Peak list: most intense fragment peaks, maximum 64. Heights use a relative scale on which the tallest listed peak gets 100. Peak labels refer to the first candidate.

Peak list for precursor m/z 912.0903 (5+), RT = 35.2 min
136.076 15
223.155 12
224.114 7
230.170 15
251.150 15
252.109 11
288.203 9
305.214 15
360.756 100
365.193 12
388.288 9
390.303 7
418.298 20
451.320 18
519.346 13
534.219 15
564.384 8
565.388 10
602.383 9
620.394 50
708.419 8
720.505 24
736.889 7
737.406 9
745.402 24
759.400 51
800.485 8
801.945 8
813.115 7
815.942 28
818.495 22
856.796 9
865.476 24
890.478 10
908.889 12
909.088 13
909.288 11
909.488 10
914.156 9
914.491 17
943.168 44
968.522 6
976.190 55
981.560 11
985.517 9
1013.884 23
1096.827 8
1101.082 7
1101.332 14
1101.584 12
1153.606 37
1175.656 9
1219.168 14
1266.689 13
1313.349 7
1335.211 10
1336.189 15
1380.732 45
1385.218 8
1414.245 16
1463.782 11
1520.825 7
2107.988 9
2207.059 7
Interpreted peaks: 360.756 -> y3^2 | 976.190 -> y24^3 | 759.400 -> b11^2 | 620.394 -> b3 | 1380.732 -> b10 | 943.168 -> y23^3 | 1153.606 -> b8 | 815.942 -> b12^2 | 865.476 -> b13^2 | 720.505 -> y3 | 1013.884 -> y25^3 | 818.495 -> b5 | 418.298 -> b1 | 451.320 -> y1 | 914.491 -> y22^3 M+1 | 1414.245 -> y23^2 | 251.150 -> int(HL) | 305.214 -> cleaved tag | 136.076 -> imm. Y | 534.219 -> int(PTYGD) | 1219.168 -> y19^2 | 519.346 -> b2 | 1266.689 -> b9 | 365.193 -> int(LNH) | 223.155 -> int(HL-28) | 1463.782 -> y24^2 | 252.109 -> int(NH) | 981.560 -> b6 | 890.478 -> y21^3 | 1335.211 -> y21^2 | 602.383 -> b3-18 | 914.156 -> y22^3 | 1175.656 -> y18^2 | 856.796 -> y20^3 | 708.419 -> y10^2 | 800.485 -> b5-18 | 224.114 -> int(NH-28) | 390.303 -> a1 | 813.115 -> y19^3
Rank 1: [TMTpro]-LTTPTYGDLNHLVSATMSGVTTC[Carbamidomethyl]LRFPGQLNADLRK[TMTpro] [0.99]
Elemental formula: C187[13C]14H329N51[15N]4O60S2 | Calculated monoisotopic mass: 4555.4176 Da | Precursor error: -0.6 ppm | Bond coverage: 19 of 35 | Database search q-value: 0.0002 | Residues whose order the peaks leave open: P4-T5, G7-D8, G19-F26, P27-D33, L34-R35

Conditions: The origin of the sample is Mus musculus. Experimental condition: strain: C57BL/6J; material: embryonic heart ventricle; time: embryonic day 15.5; multiplexed genotypes: wild type and homozygous Actn2 p.Met228Thr (6 each). The protease here was trypsin. The peptides were measured on Q Exactive HF.